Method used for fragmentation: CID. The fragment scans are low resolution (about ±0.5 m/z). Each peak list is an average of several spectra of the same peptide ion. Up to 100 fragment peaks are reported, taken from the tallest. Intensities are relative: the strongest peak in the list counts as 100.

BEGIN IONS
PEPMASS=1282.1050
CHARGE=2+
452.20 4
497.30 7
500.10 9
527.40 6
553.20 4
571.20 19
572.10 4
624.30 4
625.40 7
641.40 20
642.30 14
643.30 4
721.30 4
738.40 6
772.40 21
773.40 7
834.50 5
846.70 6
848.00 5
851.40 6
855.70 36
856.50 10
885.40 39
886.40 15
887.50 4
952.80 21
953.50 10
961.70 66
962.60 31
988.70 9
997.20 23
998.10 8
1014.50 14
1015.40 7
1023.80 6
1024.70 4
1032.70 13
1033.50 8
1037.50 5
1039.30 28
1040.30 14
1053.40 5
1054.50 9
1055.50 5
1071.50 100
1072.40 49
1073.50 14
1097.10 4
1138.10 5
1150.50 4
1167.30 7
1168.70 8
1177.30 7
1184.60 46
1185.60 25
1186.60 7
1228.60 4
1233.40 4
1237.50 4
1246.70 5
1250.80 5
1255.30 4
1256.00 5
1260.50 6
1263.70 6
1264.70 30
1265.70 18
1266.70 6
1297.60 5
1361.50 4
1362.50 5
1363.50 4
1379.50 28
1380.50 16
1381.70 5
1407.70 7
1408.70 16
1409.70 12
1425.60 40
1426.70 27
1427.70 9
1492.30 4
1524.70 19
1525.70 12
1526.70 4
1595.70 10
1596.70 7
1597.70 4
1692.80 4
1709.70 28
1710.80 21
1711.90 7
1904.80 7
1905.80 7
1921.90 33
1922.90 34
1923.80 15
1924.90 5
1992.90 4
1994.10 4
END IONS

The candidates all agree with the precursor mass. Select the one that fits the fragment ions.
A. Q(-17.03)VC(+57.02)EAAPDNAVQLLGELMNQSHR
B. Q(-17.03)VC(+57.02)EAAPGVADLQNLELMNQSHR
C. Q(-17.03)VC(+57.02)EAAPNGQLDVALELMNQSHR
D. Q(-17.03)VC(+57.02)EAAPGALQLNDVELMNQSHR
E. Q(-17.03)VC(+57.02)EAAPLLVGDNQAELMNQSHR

Candidate A: Q(-17.03)VC(+57.02)EAAPDNAVQLLGELMNQSHR. The b and y ion matches total 29 for A, 18 for B, 21 for C, 17 for D and 18 for E.

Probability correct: 99%
Interpreted peaks: 527.40 = y4, 641.40 = y5, 772.40 = y6, 885.40 = y7, 1014.50 = y8, 1071.50 = y9, 1184.60 = y10, 1297.60 = y11, 1425.60 = y12, 1524.70 = y13, 1595.70 = y14, 1709.70 = y15, 855.70 = y15^2, 1921.90 = y17, 961.70 = y17^2, 1992.90 = y18, 997.20 = y18^2, 1032.70 = y19^2, 1097.10 = y20^2, 500.10 = b4, 571.20 = b5, 1039.30 = b10, 1379.50 = b13, 1053.40 = y9-H2O, 1054.50 = y9-NH3, 1407.70 = y12-H2O, 1408.70 = y12-NH3, 1692.80 = y15-NH3, 553.20 = b5-H2O, 721.30 = b7-H2O, 1361.50 = b13-H2O, 1362.50 = b13-NH3, 572.10 = b5 iso1, 773.40 = y6 iso1, 886.40 = y7 iso1, 1015.40 = y8 iso1, 1040.30 = b10 iso1, 1055.50 = y9-NH3 iso1, 1072.40 = y9 iso1, 1185.60 = y10 iso1, 1363.50 = b13-NH3 iso1, 1380.50 = b13 iso1, 1409.70 = y12-NH3 iso1, 1426.70 = y12 iso1, 1525.70 = y13 iso1, 1596.70 = y14 iso1, 1710.80 = y15 iso1, 1994.10 = y18 iso1